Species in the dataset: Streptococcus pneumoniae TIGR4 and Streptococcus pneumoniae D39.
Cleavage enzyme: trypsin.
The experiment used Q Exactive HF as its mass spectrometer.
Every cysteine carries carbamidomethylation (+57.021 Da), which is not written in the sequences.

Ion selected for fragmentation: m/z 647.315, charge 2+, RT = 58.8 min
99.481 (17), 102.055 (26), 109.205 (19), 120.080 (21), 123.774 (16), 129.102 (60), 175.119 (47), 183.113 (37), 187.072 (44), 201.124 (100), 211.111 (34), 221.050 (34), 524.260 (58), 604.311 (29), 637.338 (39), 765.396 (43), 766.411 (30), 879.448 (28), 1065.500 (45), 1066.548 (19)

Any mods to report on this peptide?
No, none.

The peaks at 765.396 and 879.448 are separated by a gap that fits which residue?
It works out to 114.052, which fits asparagine (N) (residue mass 114.043).

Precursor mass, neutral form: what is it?
The calculation (m/z − 1.00728) × 2 returns 1292.615 Da.

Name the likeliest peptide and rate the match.
EVGENGAIYWR - 99%

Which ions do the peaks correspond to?
175.12 -> y_1, 524.26 -> y_3, 637.34 -> y_4, 765.40 -> y_6, 879.45 -> y_7, 1065.50 -> y_9, 211.11 -> b_2-H2O, 102.06 -> a_1, 201.12 -> a_2, 187.07 -> internal GE

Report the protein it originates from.
Cps2T (cps2T, Q9ZII4, Streptococcus pneumoniae), residues 331 to 341.

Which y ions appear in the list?
y1, y3, y4, y6, y7 and y9.

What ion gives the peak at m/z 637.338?
Assignment for m/z 637.338: y_4, i.e. the last 4 residues (IYWR), charge 1+.

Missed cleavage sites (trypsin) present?
Zero.